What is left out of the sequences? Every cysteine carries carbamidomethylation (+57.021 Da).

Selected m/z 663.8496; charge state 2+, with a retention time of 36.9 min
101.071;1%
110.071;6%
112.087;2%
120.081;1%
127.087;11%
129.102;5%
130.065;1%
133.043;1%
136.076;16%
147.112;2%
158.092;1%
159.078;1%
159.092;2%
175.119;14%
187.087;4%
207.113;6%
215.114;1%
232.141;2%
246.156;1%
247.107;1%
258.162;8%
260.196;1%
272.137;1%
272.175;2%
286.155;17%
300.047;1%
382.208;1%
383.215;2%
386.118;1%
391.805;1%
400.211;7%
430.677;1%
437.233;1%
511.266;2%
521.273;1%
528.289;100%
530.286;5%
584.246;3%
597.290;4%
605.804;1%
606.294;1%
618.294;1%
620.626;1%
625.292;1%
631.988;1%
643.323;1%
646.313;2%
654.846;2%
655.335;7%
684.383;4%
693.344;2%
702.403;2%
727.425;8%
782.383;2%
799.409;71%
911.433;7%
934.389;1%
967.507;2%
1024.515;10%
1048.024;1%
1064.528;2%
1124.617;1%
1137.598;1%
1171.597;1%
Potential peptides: {"VWIERDPAQGR": "secure"}
PTMs: none | Chemical formula: C58H91N19O17 | Monoisotopic mass: 1325.6840 Da | Cleavages seen: 7 of 10 | Protein match: Complement C1q subcomponent subunit A (C1QA, A0ABI8A7P4) | Protein positions: 249-259 | Neutral mass: 1325.685 Da | Stretches of unproven order: V1-W2, I3-E4, P7-A8
What each peak is:
* 175.119 = y1
* 232.141 = y2
* 643.323 = y6
* 521.273 = y9^2
* 286.155 = b2
* 528.289 = b4
* 684.383 = b5
* 799.409 = b6
* 400.211 = b6^2
* 967.507 = b8
* 158.092 = y1-NH3
* 215.114 = y2-NH3
* 511.266 = y5-NH3
* 911.433 = y8-NH3
* 1024.515 = y9-NH3
* 605.804 = y10-NH3^2
* 782.383 = b6-NH3
* 258.162 = a2
* 654.846 = precursor-H2O^2
* 655.335 = precursor-NH3^2
* 272.137 = internal-RD
* 101.071 = immonium Q
* 112.087 = immonium R-NH3
* 159.092 = immonium W

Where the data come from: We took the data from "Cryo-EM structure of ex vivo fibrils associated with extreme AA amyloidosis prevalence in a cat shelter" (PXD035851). The sample analysed here came from Felis catus. Recorded for this sample: strain: domestic short hair; material: kidney; health: AA amyloidosis with renal failure; setting: animal shelter. Digested with trypsin. MS instrument: Q Exactive | fragmentation: HCD.